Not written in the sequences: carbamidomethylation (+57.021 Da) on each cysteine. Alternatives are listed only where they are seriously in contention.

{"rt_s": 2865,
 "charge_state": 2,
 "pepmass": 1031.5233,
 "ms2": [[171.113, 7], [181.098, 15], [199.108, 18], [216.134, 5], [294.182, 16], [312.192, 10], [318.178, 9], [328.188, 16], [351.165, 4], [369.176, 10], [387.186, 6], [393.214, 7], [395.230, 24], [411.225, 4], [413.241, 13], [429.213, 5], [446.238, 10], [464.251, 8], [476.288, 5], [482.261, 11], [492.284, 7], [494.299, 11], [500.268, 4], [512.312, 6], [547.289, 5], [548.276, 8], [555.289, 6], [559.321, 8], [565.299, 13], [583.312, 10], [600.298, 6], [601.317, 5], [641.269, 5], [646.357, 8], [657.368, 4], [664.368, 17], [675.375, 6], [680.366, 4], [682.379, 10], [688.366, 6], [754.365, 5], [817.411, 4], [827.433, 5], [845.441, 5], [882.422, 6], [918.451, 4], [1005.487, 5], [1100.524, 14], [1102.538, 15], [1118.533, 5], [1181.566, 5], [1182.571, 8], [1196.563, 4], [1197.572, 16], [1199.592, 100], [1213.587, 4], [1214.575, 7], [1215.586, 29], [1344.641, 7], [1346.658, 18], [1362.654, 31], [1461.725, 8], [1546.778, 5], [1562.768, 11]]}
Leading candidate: none found
Observed mass: 2061.032 Da

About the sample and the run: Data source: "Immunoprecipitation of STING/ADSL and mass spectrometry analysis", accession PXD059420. Sample species: Homo sapiens. The sample: strain: BT-549; material: cells; genotype: Flag-STING expression; treatment: anti-Flag immunoprecipitation. Proteolytic enzyme: trypsin. Setup: LTQ Orbitrap Elite, HCD.